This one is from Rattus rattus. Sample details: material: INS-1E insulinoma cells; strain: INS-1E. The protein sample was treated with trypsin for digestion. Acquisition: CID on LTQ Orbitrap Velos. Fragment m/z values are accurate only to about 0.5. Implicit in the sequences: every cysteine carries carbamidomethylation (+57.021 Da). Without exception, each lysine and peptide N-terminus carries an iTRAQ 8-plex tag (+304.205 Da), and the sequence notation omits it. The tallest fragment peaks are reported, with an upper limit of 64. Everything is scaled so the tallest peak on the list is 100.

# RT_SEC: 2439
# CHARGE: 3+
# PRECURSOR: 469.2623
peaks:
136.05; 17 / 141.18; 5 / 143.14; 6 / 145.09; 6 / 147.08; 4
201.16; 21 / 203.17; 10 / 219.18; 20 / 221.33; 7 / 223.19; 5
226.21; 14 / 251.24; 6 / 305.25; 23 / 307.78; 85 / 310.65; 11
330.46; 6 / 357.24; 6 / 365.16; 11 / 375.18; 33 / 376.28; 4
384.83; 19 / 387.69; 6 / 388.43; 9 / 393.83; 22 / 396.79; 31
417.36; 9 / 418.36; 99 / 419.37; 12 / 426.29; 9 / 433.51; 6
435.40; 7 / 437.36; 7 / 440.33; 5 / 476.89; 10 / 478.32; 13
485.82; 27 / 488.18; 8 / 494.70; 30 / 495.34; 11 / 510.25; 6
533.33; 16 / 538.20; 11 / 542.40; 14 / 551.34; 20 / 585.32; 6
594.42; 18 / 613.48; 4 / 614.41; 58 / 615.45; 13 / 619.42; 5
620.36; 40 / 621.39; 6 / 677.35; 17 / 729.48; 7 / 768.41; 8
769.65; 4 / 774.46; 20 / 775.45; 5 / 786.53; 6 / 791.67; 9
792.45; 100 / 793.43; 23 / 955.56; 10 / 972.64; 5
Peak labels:
136.05 immonium Y
226.21 y1^2
307.78 y2^2
310.65 b3^2
365.16 y3^2
384.83 y4-H2O^2
387.69 b5-H2O^2
393.83 y4^2
396.79 b5^2
418.36 b1
419.37 b1 13C
437.36 y5^2
478.32 b6^2
485.82 y6-H2O^2
494.70 y6^2
533.33 b2
614.41 y2
615.45 y2 13C
620.36 b3
621.39 b3 13C
677.35 b4
729.48 y3
768.41 y4-H2O
786.53 y4
792.45 b5
793.43 b5 13C
955.56 b6
Proposed peptide: LN[Deamidated]SGDYK, probability 98%
Formula: C48[13C]14H100N14[15N]2O20 | Error: -4.2 ppm | Bonds covered: 6 of 6 | From protein: Staphylococcal nuclease domain-containing protein 1 (Snd1, Q66X93) | Position in protein: 359-365 | Observed mass: 1404.765 Da | Order taken from the database: none